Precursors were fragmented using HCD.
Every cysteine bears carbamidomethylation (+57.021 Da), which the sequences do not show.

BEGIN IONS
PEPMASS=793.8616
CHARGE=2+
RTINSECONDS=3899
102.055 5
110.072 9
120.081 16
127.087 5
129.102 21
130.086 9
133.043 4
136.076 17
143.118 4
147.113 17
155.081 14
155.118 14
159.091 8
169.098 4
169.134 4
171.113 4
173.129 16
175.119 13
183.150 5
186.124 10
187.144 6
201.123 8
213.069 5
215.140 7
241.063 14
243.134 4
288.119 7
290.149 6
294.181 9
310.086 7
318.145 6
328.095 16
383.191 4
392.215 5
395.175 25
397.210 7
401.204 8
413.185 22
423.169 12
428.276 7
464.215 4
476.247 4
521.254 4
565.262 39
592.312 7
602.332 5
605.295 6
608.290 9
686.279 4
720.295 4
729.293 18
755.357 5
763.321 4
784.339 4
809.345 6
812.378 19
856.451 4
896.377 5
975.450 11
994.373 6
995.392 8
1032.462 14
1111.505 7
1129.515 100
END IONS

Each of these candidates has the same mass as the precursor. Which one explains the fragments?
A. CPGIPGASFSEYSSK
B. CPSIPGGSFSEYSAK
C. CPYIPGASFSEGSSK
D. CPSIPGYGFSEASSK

The answer is D.

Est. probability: 99%
Labelled peaks: 147.113 is y1 | 392.215 is y4 | 521.254 is y5 | 608.290 is y6 | 755.357 is y7 | 812.378 is y8 | 975.450 is y9 | 1032.462 is y10 | 1129.515 is y11 | 565.262 is y11^2 | 129.102 is y1-18 | 130.086 is y1-17 | 1111.505 is y11-18 | 133.043 is a1 | 127.087 is internal-PG-28 | 155.081 is internal-PG | 173.129 is internal-SI-28 | 201.123 is internal-SI | 288.119 is internal-SEA | 318.145 is internal-PGY | 102.055 is E immonium | 120.081 is F immonium | 136.076 is Y immonium